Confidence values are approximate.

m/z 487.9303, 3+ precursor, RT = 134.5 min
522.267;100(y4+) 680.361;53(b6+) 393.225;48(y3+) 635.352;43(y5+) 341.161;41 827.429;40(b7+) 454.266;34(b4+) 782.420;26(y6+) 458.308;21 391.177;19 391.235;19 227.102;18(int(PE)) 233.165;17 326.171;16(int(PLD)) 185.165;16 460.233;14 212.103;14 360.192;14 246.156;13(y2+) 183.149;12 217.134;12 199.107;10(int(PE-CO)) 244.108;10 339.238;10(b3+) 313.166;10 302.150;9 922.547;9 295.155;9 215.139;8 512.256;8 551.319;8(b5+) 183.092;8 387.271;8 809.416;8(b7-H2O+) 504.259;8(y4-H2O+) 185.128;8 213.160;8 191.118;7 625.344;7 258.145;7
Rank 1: KPLDPEFLEFAR (secure)
PTMs: none
Formula: C69H104N16O19
Explained intensity: 58%
Protein's organism: Chlorobaculum tepidum
Order not fixed by the main ion series: K1-L3, A11-R12

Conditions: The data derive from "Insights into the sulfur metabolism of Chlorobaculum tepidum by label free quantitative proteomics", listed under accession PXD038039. Material from Chlorobaculum tepidum TLS was analysed. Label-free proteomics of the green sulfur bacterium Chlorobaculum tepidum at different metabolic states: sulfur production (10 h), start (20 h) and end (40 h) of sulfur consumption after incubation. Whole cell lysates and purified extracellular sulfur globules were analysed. Sample conditions: material: whole cell lysate; time: 40 hours post incubation. The protease here was trypsin. Fragmentation: HCD.